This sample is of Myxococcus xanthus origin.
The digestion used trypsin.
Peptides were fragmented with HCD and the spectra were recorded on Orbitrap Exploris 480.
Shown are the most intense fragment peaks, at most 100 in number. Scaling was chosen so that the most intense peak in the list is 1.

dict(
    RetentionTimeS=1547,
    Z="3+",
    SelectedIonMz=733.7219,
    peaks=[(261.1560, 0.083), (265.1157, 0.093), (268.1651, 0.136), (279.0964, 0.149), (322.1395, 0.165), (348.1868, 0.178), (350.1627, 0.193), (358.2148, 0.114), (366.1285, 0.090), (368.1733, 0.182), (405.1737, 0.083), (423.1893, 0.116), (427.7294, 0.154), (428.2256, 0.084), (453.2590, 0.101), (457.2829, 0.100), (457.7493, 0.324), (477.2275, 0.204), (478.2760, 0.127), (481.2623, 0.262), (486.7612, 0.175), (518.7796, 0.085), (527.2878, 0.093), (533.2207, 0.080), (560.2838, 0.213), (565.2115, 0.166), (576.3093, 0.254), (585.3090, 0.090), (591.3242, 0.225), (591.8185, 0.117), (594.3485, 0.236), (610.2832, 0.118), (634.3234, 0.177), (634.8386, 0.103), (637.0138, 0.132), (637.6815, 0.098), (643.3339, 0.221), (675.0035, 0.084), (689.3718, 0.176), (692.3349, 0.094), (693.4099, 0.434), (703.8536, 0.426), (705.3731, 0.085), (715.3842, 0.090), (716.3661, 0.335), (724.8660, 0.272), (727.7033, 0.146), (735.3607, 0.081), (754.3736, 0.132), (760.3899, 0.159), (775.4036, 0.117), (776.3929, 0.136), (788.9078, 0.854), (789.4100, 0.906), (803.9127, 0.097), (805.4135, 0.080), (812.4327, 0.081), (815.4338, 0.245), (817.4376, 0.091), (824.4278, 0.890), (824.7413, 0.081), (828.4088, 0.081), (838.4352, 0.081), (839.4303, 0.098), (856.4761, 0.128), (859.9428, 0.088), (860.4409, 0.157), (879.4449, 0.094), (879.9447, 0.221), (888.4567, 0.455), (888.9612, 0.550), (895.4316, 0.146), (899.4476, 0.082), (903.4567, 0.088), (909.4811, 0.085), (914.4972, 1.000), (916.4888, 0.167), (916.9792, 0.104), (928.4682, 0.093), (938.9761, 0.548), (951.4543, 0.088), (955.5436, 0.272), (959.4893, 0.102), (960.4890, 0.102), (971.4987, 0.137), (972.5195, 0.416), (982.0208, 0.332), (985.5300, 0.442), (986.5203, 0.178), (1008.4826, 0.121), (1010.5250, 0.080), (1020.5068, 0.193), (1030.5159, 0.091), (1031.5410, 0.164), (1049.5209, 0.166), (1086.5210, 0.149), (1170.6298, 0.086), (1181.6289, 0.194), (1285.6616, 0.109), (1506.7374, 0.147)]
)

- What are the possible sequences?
    HVMILVYDDKAPQIVESNK (prob. 0.99)

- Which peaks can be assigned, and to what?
  261.16 -> y2 | 348.19 -> y3 | 350.16 -> b3-H2O | 358.21 -> MIL internal | 368.17 -> b3 | 457.28 -> VMIL internal | 457.75 -> y8^2+ | 477.23 -> y4 | 481.26 -> b4 | 576.31 -> y5 | 594.35 -> b5 | 634.32 -> b11-H2O^2+ | 643.33 -> b11^2+ | 689.37 -> y6 | 693.41 -> b6 | 727.70 -> prec-H2O^3+ | 803.91 -> b14-NH3^2+ | 812.43 -> b14^2+ | 817.44 -> y7 | 856.48 -> b7 | 859.94 -> y15^2+ | 860.44 -> y15^2+ 13C | 914.50 -> y8 | 916.49 -> y16^2+ | 971.50 -> b8 | 982.02 -> y17^2+ | 985.53 -> y9 | 1031.54 -> y18^2+ | 1086.52 -> b9 | 1285.66 -> b11 | 1506.74 -> y13